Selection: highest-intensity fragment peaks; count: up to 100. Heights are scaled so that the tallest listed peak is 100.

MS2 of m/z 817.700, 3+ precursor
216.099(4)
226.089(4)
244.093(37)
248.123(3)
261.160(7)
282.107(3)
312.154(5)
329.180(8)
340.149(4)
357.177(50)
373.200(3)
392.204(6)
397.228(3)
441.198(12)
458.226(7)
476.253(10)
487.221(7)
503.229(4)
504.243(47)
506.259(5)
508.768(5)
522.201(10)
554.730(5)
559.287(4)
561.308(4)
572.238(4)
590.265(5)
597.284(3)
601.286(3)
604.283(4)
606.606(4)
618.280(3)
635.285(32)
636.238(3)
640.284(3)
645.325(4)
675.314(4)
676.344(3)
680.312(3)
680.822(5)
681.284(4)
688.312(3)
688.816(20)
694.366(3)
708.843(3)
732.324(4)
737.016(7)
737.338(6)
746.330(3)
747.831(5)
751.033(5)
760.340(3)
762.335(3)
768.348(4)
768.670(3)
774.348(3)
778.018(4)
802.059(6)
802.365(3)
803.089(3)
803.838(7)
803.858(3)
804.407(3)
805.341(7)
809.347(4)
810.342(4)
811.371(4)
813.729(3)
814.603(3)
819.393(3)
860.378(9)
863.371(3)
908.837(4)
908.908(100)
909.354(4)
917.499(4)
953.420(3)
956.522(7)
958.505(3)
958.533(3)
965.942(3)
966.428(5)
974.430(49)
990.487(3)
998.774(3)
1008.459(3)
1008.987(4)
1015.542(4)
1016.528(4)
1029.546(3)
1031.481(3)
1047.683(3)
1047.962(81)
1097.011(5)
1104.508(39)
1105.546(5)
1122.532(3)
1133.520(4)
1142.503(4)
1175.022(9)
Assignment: NEIFMPIDDPHGYIQC[Carbamidomethyl]AM[Oxidation]NR[Methyl], probability 85%; anything else, probability 15%
Mods: carbamidomethylation on C16, oxidation on M18 and methylation on R20 | Molecular formula: C105H159N29O33S3 | Calculated mass: 2450.0817 Da | Matched intensity: 64% | Bonds covered: 13 of 19 | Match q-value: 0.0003 | Residues the ladder does not order: N1-E2, G12-I14, A17-R20
Fragment matches:
- a2, 216.099
- b2, 244.093
- internal-IF, 261.160
- a3, 329.180
- b3-NH3, 340.149
- b3, 357.177
- internal-PIDD, 441.198
- a4, 476.253
- b4-NH3, 487.221
- b4, 504.243
- b5, 635.285
- y10++, 640.284
- internal-PIDDPH, 675.314
- y11-NH3++, 680.312
- y5, 681.284
- y11++, 688.816
- b6, 732.324
- y12++, 746.330
- y13++, 803.838
- y6, 809.347
- y14++, 860.378
- y15++, 908.908
- b16++, 965.942
- y16++, 974.430
- y17++, 1047.962
- y18++, 1104.508
- y9, 1142.503

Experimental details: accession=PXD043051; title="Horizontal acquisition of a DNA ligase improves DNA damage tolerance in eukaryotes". The biological material was derived from Adineta vaga. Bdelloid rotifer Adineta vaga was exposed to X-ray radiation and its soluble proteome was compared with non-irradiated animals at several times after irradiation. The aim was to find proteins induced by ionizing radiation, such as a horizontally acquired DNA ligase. Experimental condition: material: whole animal soluble protein extract. Proteins were cut into peptides with trypsin. Acquisition was done on timsTOF Pro.